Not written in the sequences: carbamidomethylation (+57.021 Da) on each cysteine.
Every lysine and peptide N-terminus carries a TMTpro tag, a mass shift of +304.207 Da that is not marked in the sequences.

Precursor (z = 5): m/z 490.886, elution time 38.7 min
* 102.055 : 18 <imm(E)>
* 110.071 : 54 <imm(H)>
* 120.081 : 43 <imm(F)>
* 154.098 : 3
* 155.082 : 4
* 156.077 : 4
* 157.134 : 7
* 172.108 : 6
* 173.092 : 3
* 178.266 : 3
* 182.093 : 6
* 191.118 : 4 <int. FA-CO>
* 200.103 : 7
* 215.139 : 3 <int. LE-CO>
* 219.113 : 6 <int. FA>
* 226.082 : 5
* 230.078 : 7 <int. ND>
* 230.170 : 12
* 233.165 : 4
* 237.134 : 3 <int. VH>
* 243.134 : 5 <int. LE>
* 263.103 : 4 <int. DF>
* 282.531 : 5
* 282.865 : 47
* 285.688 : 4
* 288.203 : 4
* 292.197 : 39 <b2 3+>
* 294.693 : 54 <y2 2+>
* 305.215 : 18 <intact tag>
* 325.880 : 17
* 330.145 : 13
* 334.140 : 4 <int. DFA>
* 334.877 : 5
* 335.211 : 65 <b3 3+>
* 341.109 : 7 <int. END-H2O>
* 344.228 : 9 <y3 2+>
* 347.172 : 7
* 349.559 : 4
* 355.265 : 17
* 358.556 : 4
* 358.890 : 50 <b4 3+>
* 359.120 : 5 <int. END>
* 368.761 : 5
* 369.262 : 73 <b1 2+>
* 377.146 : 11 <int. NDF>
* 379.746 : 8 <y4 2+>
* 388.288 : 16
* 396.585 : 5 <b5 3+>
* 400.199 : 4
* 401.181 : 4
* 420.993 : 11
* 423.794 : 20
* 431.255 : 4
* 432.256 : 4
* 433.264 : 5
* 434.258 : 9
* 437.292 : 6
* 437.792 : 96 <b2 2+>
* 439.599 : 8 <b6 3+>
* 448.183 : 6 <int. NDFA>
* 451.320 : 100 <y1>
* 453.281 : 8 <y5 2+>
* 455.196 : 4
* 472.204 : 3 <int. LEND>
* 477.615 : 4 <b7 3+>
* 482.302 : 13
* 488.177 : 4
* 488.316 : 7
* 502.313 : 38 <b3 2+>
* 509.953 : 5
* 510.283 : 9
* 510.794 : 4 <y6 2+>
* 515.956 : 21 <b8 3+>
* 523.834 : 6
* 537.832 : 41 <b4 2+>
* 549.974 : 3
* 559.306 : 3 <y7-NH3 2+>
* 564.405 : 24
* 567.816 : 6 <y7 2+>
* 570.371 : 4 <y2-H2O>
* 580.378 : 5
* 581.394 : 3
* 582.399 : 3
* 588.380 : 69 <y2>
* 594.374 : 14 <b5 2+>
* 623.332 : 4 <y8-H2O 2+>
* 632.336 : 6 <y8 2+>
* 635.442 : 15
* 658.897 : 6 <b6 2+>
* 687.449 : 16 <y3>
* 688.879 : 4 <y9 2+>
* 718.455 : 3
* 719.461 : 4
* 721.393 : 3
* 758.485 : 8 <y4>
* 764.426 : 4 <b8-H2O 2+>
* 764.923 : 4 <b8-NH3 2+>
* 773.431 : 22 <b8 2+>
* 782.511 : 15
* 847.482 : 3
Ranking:
#1 KHEALENDFAVHK	99%
Chemical formula: C92[13C]21H179N23[15N]6O30 | Intensity explained: 71% | Cleavages seen: 12 of 12 | Organism: Mus musculus | Precursor neutral mass: 2449.394 Da | Residues the ladder does not order: none

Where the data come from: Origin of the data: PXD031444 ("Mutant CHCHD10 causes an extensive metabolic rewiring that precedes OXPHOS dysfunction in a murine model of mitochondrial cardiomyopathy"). Sample source (organism): Mus musculus. Recorded for this sample: material: heart. The digestion used trypsin. Precursors were fragmented using HCD; instrument: Orbitrap Fusion Lumos.